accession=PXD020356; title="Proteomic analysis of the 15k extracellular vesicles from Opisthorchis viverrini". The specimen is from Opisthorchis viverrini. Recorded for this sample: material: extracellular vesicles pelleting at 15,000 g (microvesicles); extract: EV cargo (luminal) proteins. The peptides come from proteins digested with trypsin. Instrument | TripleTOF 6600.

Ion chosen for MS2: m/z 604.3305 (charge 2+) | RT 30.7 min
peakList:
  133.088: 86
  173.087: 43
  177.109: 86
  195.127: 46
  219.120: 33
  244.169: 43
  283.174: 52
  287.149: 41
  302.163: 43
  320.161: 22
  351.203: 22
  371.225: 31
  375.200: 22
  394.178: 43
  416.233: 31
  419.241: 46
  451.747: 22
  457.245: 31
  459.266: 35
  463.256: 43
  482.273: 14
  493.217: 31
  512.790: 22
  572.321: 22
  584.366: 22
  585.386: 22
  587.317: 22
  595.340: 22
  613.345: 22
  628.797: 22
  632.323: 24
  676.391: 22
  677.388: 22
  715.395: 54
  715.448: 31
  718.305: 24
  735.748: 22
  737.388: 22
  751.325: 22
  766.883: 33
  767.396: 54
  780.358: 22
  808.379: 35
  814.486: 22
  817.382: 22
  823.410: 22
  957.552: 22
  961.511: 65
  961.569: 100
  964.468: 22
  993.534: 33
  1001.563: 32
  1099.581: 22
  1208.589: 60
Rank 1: M(ox)VFVMGVALPK (prob. 90%)
Chemical formula: C56H94N12O13S2
Monoisotopic mass: 1206.6505 Da
Mass error: -3.3 ppm
Matched intensity: 14%
Backbone bonds with an ion: 4 of 10
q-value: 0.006
Protein: Peptidase M60 domain-containing protein (X801_01847, A0A1S8X6G5)
Organism: Opisthorchis viverrini
Observed mass: 1206.646 Da
Residues the ladder does not order: M1-V2, V4-M5, G6-L9, P10-K11
Peak identities: [(244.17, "y2"), (584.37, "y6"), (814.49, "y8"), (961.57, "y9"), (394.18, "b3"), (219.12, "a2")]